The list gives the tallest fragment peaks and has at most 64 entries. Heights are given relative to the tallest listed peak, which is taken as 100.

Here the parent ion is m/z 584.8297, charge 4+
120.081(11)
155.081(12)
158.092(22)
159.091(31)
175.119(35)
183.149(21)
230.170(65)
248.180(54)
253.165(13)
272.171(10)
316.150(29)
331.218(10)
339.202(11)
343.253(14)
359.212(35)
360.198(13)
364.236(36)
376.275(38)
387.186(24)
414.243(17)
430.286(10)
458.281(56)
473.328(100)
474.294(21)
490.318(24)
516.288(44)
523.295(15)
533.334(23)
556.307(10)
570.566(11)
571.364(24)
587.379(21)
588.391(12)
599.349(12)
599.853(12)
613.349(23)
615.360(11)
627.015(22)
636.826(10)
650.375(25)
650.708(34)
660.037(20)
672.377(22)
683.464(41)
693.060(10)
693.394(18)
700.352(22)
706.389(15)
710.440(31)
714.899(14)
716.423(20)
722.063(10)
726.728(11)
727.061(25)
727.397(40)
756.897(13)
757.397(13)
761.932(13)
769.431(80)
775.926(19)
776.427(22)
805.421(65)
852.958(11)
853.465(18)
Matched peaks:
- 175.119: y1
- 360.198: y3
- 516.288: y5
- 615.360: y6
- 672.377: y7
- 769.431: y8
- 556.307: y10^2
- 700.352: y12^2
- 756.897: y13^2
- 805.421: y14^2
- 627.015: y16^3
- 660.037: y17^3
- 359.212: b1
- 458.281: b2
- 571.364: b3
- 364.236: b4^2
- 533.334: b7^2
- 613.349: b8^2
- 706.389: b9^2
- 523.295: b10^3
- 158.092: y1-NH3
- 710.440: b4-NH3
- 775.926: b10-NH3^2
- 852.958: b12-NH3^2
- 331.218: a1
- 430.286: a2
- 155.081: PG internal
- 339.202: PLQ internal
- 159.091: imm W
- 230.170: tag ion
- 757.397: y13^2 isotope
- 776.427: b10-NH3^2 isotope
- 853.465: b12-NH3^2 isotope
Sequence: [TMT6plex]-EVLRPLQC[Carbamidomethyl]WRPGVGVQGR, very strong
Monoisotopic mass: 2335.2898 Da | Matched intensity: 55% | Order not shown by the fragments: G14-V15, Q16-G17

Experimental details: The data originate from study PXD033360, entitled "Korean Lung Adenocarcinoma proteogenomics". The sample comes from Homo sapiens. Sample details: material: lung tissue; clinical group: never-smoker lung adenocarcinoma without EGFR or ALK alteration; extract: tryptic peptides, high-pH reversed-phase fraction, global proteome; fraction: 19. The proteins had been digested by trypsin. MS instrument: Q Exactive | fragmentation: HCD.